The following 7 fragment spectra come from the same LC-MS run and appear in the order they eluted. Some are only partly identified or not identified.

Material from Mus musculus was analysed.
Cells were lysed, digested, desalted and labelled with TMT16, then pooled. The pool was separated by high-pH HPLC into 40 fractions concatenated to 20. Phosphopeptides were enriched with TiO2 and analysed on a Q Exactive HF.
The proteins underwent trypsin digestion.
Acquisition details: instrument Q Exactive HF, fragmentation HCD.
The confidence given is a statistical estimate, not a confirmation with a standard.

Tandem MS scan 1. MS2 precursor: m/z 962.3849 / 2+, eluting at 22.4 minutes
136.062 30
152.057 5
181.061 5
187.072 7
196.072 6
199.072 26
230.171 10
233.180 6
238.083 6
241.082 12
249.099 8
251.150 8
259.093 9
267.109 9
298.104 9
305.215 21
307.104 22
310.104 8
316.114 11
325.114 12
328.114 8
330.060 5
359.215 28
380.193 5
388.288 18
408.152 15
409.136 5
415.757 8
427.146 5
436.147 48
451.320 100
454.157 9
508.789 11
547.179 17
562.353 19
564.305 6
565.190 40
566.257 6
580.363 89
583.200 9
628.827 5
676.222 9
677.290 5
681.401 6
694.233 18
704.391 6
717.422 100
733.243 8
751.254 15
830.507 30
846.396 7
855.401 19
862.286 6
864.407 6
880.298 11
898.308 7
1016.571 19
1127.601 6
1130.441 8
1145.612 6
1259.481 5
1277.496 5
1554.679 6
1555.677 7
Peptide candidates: {"(ac)-MDFRT(ph)T(ph)C(cam)EETK(tmtpro)": "about even, 40%", "(ac)-MDFRT(ph)T(ph)C(cam)ETEK(tmtpro)": "less likely, 20%", "(ac)-MDFRT(ph)TC(cam)EET(ph)K(tmtpro)": "less likely, 15%", "(ac)-MDFRTT(ph)C(cam)EET(ph)K(tmtpro)": "less likely, 10%"}
Assigned peaks, assuming the first: tag ion 305.22, a(3) 408.15, b(3) 436.15, y(1) 451.32, y(3) 681.40

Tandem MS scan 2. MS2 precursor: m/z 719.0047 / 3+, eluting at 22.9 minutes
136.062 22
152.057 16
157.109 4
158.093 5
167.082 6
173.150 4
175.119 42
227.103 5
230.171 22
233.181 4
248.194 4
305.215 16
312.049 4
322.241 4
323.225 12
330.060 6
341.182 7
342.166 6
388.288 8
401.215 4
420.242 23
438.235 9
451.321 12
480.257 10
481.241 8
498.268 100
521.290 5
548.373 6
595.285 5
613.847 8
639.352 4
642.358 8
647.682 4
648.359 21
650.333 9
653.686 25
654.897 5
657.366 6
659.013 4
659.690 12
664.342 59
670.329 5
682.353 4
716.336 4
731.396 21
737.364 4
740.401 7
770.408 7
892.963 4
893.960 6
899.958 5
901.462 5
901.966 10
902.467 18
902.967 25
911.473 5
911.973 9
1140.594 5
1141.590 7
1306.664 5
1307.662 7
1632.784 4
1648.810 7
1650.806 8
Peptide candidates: {"(tmtpro)-DTESGK(tmtpro)S(ph)PS(ph)PPER": "almost certain, 99%"}
PTMs: a TMTpro tag on the N-terminus, a TMTpro tag on K6, phosphorylation on S7 and phosphorylation on S9
Assigned peaks: y(1)-H2O 157.11, y(1)-NH3 158.09, y(1) 175.12, PE internal 227.10, tag ion 305.22, y(3) 401.22, b(1) 420.24, y(4)-H2O 480.26, y(4)-NH3 481.24, y(4) 498.27, b(2) 521.29, b(6)^2 613.85, b(7)-H3PO4^2 648.36, b(3) 650.33, y(6)-H3PO4 664.34, b(4) 737.36

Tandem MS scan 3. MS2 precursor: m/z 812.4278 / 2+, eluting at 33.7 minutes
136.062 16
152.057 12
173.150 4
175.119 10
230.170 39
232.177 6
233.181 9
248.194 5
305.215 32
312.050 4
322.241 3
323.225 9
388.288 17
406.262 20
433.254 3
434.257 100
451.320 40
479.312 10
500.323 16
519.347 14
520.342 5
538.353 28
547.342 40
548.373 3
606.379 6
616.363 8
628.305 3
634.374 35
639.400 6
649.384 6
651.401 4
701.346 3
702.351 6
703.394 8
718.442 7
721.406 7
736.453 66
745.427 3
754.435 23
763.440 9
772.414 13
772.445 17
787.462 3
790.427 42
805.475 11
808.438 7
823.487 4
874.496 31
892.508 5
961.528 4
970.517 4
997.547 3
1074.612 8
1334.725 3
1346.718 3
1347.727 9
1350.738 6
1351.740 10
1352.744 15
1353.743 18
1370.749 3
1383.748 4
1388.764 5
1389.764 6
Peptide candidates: {"(tmtpro)-EISSS(ph)PTSK(tmtpro)": "highly likely, 90%", "(tmtpro)-EISS(ph)SPTSK(tmtpro)": "less likely, 10%"}
PTMs: a TMTpro tag on the N-terminus, phosphorylation on S5 and a TMTpro tag on K9
Assigned peaks, assuming the first: tag ion 305.22, a(1) 406.26, b(1) 434.26, y(1) 451.32, a(2) 519.35, y(2)-H2O 520.34, y(2) 538.35, b(2) 547.34, a(3) 606.38, b(3)-H2O 616.36, b(3) 634.37, y(3) 639.40, b(4)-H2O 703.39, y(4)-H2O 718.44, b(4) 721.41, y(4) 736.45, p-H3PO4^2 763.44, b(5)-H3PO4 790.43, y(5)-H3PO4 805.48, y(6)-H3PO4 892.51

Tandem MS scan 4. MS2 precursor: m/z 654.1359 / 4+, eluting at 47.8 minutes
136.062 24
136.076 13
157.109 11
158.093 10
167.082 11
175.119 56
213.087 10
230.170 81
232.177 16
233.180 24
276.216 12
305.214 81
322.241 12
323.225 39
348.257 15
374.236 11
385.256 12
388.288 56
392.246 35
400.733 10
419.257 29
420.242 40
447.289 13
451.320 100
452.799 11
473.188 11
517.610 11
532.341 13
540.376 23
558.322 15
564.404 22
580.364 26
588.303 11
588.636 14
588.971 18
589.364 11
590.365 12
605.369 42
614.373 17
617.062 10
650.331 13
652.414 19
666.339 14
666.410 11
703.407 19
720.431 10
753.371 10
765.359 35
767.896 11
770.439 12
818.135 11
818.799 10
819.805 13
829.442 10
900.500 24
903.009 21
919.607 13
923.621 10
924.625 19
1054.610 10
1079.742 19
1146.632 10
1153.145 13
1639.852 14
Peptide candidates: {"(tmtpro)-SEEDSSYK(tmtpro)PVK(tmtpro)K(tmtpro)": "highly likely, 90%"}
PTMs: a TMTpro tag on the N-terminus, a TMTpro tag on K8, a TMTpro tag on K11 and a TMTpro tag on K12
Assigned peaks: imm Y 136.08, tag ion 305.21, b(1) 392.25, y(1) 451.32, y(4)^2 540.38, y(8)^3 617.06, b(3) 650.33, b(4) 765.36, b(8)^2 767.90, y(4) 1079.74

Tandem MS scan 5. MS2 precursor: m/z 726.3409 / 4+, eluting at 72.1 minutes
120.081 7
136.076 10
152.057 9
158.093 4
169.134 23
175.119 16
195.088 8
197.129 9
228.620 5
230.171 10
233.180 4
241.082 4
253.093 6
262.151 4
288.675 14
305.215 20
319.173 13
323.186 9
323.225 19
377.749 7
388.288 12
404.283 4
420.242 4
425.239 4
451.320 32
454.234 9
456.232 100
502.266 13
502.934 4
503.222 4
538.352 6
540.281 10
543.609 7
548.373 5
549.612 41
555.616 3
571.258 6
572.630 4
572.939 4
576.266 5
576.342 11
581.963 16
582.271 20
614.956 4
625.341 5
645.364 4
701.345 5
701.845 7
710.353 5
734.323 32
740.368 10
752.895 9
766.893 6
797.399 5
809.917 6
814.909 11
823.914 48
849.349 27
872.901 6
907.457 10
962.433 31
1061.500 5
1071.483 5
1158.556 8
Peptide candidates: {"(tmtpro)-RDS(ph)FDDRGPSLNPVLDYDHGSR": "almost certain, 99%"}
PTMs: a TMTpro tag on the N-terminus and phosphorylation on S3
Assigned peaks: imm F 120.08, imm Y 136.08, y(1)-NH3 158.09, PV-CO internal 169.13, y(1) 175.12, HG internal 195.09, PV internal 197.13, y(4)^2 228.62, DH internal 253.09, y(2) 262.15, b(2)^2 288.68, tag ion 305.22, y(3) 319.17, b(3)-H3PO4^2 323.19, PVLD internal 425.24, b(5)-H3PO4^2 454.23, y(4) 456.23, b(5)^2 503.22, y(5) 571.26, b(2) 576.34, b(12)^3 582.27, b(3)-H3PO4 645.36, p-H3PO4^4 701.85, b(10)-H3PO4^2 710.35, y(6) 734.32, b(11)-H3PO4^2 766.89, b(12)-H3PO4^2 823.91, y(7) 849.35, b(12)^2 872.90, b(5)-H3PO4 907.46, y(8) 962.43, y(9) 1061.50, y(10) 1158.56

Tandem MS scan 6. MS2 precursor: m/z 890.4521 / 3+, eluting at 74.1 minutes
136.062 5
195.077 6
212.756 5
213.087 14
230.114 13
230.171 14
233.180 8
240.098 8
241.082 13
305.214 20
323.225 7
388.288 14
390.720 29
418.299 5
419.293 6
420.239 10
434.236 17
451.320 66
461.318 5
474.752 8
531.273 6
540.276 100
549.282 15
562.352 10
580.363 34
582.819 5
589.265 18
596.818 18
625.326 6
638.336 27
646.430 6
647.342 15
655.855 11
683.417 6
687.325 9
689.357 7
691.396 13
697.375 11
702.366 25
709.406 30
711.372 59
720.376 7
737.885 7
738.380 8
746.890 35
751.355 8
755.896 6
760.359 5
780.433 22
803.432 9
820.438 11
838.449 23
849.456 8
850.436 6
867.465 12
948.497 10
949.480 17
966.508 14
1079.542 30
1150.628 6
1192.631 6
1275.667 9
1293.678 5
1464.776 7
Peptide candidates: {"(tmtpro)-RSYS(ph)SPDITQALQEEEK(tmtpro)": "more likely than not, 75%", "(tmtpro)-RS(ph)YSSPDITQALQEEEK(tmtpro)": "less likely, 15%", "(tmtpro)-RSYSS(ph)PDITQALQEEEK(tmtpro)": "less likely, 10%"}
Assigned peaks, assuming the first: PD internal 213.09, TQ internal 230.11, tag ion 305.21, b(4)-H3PO4^2 390.72, b(5)-H3PO4^2 434.24, y(1) 451.32, b(1) 461.32, y(5)-H2O^2 474.75, b(7)-H3PO4^2 540.28, y(2)-H2O 562.35, y(2) 580.36, b(7)^2 589.27, b(8)-H3PO4^2 596.82, b(9)-H3PO4^2 647.34, a(3) 683.42, b(9)-H2O^2 687.33, y(3)-H2O 691.40, y(3) 709.41, b(10)-H3PO4^2 711.37, b(11)-H3PO4^2 746.89, b(10)-H2O^2 751.36, b(10)^2 760.36, b(4)-H3PO4 780.43, b(12)-H3PO4^2 803.43, y(4)-H2O 820.44, y(4) 838.45, b(5)-H3PO4 867.47, y(5)-H2O 948.50, y(5)-NH3 949.48, y(5) 966.51, b(7)-H3PO4 1079.54, y(7) 1150.63, b(8)-H3PO4 1192.63, b(9)-H3PO4 1293.68

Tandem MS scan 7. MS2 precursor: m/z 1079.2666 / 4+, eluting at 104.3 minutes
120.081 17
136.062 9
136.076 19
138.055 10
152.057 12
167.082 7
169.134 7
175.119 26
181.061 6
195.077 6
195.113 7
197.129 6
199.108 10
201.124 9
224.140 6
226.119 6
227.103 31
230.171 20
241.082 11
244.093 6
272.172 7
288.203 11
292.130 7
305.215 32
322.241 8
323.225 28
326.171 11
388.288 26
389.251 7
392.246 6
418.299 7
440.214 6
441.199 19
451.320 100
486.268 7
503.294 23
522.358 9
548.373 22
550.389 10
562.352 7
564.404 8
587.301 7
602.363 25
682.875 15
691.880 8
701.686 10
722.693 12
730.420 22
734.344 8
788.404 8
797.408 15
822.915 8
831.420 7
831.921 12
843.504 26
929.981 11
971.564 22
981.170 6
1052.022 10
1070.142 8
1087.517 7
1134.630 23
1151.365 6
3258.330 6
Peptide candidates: {"(tmtpro)-RK(tmtpro)GS(ph)DDDGGDS(ph)PVQDIDTPEVDLYQLQVNTLR": "about even, 55%", "(tmtpro)-RK(tmtpro)GS(ph)DDDGGDSPVQDIDT(ph)PEVDLYQLQVNTLR": "less likely, 30%", "(tmtpro)-RK(tmtpro)GSDDDGGDS(ph)PVQDIDT(ph)PEVDLYQLQVNTLR": "less likely, 5%"}
Assigned peaks, assuming the first: imm Y 136.08, y(1) 175.12, y(2) 288.20, tag ion 305.22, PEV internal 326.17, y(3) 389.25, PVQD internal 440.21, PEVD internal 441.20, y(4)-NH3 486.27, y(4) 503.29, y(5) 602.36, b(7)-H3PO4^2 682.88, y(6) 730.42, b(10)-H3PO4^2 797.41, y(7) 843.50, y(8) 971.56, y(9) 1134.63